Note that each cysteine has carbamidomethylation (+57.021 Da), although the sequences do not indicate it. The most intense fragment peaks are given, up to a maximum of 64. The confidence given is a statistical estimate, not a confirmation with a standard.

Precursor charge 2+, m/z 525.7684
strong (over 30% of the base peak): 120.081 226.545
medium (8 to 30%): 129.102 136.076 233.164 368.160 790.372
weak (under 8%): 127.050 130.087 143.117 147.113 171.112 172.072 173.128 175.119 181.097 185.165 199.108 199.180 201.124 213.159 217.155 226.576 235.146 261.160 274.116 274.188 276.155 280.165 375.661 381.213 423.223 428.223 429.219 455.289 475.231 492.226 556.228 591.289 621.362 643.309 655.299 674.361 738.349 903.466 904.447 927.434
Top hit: FLFGYFEK
Confidence: high
Close rivals: none
Elemental formula: C55H71N9O12
Theoretical neutral mass: 1049.5222 Da
Mass error: +0.0 ppm
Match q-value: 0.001
Protein: TIGR00269 family protein (Ferpe_1290, H9UCX7)
Residues: 251-258
Peaks accounted for:
- Imm-F, 120.08
- a2, 233.16
- Imm-Y, 136.08
- y6, 790.37
- y1-H2O, 129.10
- int FGY, 368.16
- y3, 423.22
- y5, 643.31
- y1, 147.11
- y7, 903.47
- b2, 261.16
- y2, 276.16
- y1-NH3, 130.09

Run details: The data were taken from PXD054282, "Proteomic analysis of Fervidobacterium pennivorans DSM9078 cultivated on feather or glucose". Sample source (organism): Fervidobacterium pennivorans DSM 9078. Conditions of this sample: strain: DSM 9078; genome: CP003260. Protease for the digest: trypsin. Note that the instrument was Orbitrap Exploris 480.